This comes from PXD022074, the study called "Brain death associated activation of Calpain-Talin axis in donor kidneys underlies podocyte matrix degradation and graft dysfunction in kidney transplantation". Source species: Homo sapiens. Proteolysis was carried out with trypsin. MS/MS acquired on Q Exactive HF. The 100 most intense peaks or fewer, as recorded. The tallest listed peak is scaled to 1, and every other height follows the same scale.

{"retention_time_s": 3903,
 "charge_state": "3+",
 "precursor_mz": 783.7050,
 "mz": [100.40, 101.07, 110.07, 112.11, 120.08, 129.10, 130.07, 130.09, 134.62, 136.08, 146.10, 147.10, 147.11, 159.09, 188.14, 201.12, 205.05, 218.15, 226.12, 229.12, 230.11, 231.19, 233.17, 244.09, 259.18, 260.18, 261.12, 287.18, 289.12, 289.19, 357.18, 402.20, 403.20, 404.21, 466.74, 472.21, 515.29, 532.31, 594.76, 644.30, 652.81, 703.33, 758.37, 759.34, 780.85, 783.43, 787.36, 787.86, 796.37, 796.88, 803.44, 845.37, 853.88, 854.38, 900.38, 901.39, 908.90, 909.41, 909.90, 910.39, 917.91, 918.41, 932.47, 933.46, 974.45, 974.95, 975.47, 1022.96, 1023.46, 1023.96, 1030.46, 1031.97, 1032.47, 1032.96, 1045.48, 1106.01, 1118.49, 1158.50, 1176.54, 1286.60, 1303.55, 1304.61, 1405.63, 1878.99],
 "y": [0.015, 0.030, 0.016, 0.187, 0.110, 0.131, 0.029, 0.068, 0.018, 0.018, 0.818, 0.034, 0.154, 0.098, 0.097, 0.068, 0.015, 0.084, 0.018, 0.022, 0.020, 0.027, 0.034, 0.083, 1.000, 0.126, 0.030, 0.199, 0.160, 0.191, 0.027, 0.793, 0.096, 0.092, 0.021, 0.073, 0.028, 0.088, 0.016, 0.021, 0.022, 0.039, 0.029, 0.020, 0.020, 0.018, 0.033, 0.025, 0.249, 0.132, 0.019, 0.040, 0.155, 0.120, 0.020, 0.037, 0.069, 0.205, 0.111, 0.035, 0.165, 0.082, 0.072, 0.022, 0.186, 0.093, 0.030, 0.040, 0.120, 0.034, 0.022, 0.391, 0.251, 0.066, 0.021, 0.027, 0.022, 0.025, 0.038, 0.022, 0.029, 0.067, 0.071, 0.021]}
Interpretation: (+26.02)-IFDLQDWTQEDERDKDAAK, fairly high, 85%; or something unlisted, very low, 15%
Share of listed intensity explained: 78%
Backbone bonds with an ion: 15 of 18
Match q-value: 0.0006
Source protein: Succinate--CoA ligase [ADP-forming] subunit beta, mitochondrial (SUCLA2, Q9P2R7)
Marked peaks: 147.11: y1, 218.15: y2, 289.19: y3, 404.21: y4, 532.31: y5, 803.44: y7, 932.47: y8, 466.74: y8^2, 1176.54: y10, 1304.61: y11, 652.81: y11^2, 703.33: y12^2, 796.37: y13^2, 853.88: y14^2, 917.91: y15^2, 974.45: y16^2, 1031.97: y17^2, 287.18: b2, 402.20: b3, 515.29: b4, 758.37: b6, 909.41: b14^2, 129.10: y1-H2O, 130.09: y1-NH3, 201.12: y2-NH3, 1286.60: y11-H2O, 644.30: y11-NH3^2, 787.36: y13-H2O^2, 845.37: y14-NH3^2, 908.90: y15-H2O^2, 1022.96: y17-H2O^2, 1023.46: y17-NH3^2, 112.11: a1, 259.18: a2, 229.12: internal-DL, 230.11: internal-TQ, 244.09: internal-QD, 357.18: internal-DLQ, 472.21: internal-DLQD, 101.07: immonium Q, 120.08: immonium F, 159.09: immonium W, 260.18: a2 13C, 403.20: b3 13C, 787.86: y13-H2O^2 13C, 796.88: y13^2 13C, 854.38: y14^2 13C, 909.90: b14^2 13C, 918.41: y15^2 13C, 974.95: y16^2 13C, 1023.96: y17-NH3^2 13C, 1032.47: y17^2 13C